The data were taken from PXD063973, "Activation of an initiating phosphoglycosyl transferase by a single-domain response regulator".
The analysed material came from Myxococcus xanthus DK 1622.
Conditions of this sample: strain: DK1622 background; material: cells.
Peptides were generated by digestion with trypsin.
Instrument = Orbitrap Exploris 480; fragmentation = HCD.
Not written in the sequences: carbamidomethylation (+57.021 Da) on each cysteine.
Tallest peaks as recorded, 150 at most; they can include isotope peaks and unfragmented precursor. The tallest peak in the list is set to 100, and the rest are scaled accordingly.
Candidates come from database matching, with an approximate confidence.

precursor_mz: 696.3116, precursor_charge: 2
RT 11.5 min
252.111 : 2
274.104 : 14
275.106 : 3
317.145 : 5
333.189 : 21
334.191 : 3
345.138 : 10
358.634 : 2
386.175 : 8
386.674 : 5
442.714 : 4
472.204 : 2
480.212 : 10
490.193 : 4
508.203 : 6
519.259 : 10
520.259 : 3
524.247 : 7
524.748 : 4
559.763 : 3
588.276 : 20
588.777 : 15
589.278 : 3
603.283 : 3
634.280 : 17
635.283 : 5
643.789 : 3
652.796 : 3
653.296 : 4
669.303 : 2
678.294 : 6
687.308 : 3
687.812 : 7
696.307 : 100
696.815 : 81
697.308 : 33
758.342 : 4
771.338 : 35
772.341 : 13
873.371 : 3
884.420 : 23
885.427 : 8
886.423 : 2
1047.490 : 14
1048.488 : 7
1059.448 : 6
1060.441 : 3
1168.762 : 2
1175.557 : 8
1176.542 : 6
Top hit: SEGAYLHDADGTR - very strong, 99%
Precursor mass error: -1.9 ppm
Explained intensity: 58%
Protein match: Adenosylmethionine-8-amino-7-oxononanoate aminotransferase (bioA, Q1DFH5)
Taxon: Myxococcus xanthus
Neutral mass: 1390.609 Da
Fragment matches:
274.104  b3
275.106  b3 isotope
317.145  a4
333.189  y3
334.191  y3 isotope
345.138  b4
386.175  y7++
386.674  y7++ isotope
442.714  y8++
480.212  a5
490.193  b5-H2O
508.203  b5
519.259  y5
520.259  y5 isotope
524.247  y9++
524.748  y9++ isotope
559.763  y10++
588.276  y11++
588.777  y11++ isotope
589.278  y11++ 2nd isotope
603.283  b6-H2O
634.280  y6
635.283  y6 isotope
643.789  y12-H2O++
652.796  y12++
653.296  y12++ isotope
687.308  precursor-H2O++
687.812  precursor-NH3++
758.342  b7
771.338  y7
772.341  y7 isotope
873.371  b8
884.420  y8
885.427  y8 isotope
886.423  y8 2nd isotope
1047.490  y9
1048.488  y9 isotope
1059.448  b10
1175.557  y11